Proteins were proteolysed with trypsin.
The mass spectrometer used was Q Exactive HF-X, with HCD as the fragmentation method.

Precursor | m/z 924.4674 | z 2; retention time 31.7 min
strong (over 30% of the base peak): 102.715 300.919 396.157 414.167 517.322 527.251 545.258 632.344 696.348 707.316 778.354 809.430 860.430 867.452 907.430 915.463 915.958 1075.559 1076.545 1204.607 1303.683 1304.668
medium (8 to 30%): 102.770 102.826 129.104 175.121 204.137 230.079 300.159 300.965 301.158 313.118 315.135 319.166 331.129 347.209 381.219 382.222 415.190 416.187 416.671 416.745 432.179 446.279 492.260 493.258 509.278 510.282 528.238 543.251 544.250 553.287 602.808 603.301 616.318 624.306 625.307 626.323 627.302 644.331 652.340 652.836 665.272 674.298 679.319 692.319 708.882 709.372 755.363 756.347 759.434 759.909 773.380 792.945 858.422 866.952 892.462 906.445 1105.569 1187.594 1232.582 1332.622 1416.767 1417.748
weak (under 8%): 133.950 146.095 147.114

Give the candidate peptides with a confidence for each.
* DNTTIVEGSGDKNAVATR, probability 99%

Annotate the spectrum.
175.121 = y1+, 347.209 = y3+, 446.279 = y4+, 517.322 = y5+, 1075.559 = y11+, 1204.607 = y12+, 602.808 = y12++, 1303.683 = y13+, 652.340 = y13++, 1416.767 = y14+, 708.882 = y14++, 866.952 = y17++, 230.079 = b2+, 331.129 = b3+, 432.179 = b4+, 545.258 = b5+, 644.331 = b6+, 773.380 = b7+, 1187.594 = y12-NH3+, 313.118 = b3-H2O+, 414.167 = b4-H2O+, 527.251 = b5-H2O+, 528.238 = b5-NH3+, 626.323 = b6-H2O+, 627.302 = b6-NH3+, 755.363 = b7-H2O+, 756.347 = b7-NH3+, 915.463 = p-H2O++, 915.958 = p-NH3++

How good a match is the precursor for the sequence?
The calculated m/z equals 924.4583; accordingly, the error equals +9.8 ppm.

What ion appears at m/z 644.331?
The ion at m/z 644.331 is b6+, corresponding to the first 6 residues (DNTTIV), charge 1+.

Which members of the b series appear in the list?
b2, b3, b4, b5, b6 and b7.